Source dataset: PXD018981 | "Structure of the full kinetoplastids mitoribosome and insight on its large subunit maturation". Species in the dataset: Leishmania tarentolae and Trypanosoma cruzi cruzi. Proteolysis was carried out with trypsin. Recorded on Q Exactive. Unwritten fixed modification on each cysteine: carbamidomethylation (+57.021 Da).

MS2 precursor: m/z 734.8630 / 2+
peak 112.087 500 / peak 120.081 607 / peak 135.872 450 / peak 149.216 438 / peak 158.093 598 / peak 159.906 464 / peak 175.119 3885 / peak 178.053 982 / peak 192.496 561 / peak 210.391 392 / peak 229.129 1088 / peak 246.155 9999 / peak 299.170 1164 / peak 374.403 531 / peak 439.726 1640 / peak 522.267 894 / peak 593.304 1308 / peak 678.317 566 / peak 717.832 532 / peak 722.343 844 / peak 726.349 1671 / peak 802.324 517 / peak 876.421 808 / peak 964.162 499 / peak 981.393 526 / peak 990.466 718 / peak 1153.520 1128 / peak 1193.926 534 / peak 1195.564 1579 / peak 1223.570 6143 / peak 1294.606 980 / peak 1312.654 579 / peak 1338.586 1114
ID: LGQYEREAFEAR
Probability: 99%
PTMs: none
Chemical formula: C64H97N19O21
Share of listed intensity explained: 78%
Bond coverage: 8 of 11
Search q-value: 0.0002
From protein: Ubiquitin-like domain-containing protein (C3747_261g35, A0A2V2VP30)
Residues: 23-34
Species: Trypanosoma cruzi
Peaks accounted for:
- y1+, 175.119
- y2+, 246.155
- y4+, 522.267
- y5+, 593.304
- y6+, 722.343
- y7++, 439.726
- y11++, 678.317
- b3+, 299.170
- b7+, 876.421
- b10+, 1223.570
- b11+, 1294.606
- y1-NH3+, 158.093
- y2-NH3+, 229.129
- y8-NH3+, 990.466
- y9-NH3+, 1153.520
- precursor-NH3++, 726.349
- imm. R-NH3, 112.087
- imm. F, 120.081